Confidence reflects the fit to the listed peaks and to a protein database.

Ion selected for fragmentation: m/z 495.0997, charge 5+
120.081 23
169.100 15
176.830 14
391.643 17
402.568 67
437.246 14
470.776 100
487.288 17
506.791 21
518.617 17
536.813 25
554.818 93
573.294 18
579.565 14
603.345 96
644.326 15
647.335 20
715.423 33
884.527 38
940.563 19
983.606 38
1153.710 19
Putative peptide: VGLPKFLEVIGLPPAPQMIKAPR 90%
Elemental formula: C117H195N29O27S
Calculated monoisotopic mass: 2470.4498 Da
Precursor error: +5.0 ppm
Explained intensity: 69%
Bond coverage: 7 of 22
Order taken from the database: V1-E8, I10-G11, P14-A15, P16-Q17, M18-R23
Fragment assignments: 120.081 imm F, 402.568 y11^3+, 470.776 y8^2+, 554.818 y10^2+, 603.345 y11^2+, 715.423 y6, 884.527 b8, 983.606 b9, 1153.710 b11

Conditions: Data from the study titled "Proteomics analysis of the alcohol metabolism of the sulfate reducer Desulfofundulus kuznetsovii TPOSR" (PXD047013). The sample was prepared from Desulfofundulus sp. TPOSR. The sample: strain: TPOSR (DSM 110707); genome: GCF_011393055.1; material: cells; treatment: lactate (20 mM) as electron donor; time: mid-exponential phase. Digest: trypsin. Instrument used: Orbitrap Exploris 480. Fragmentation used: HCD.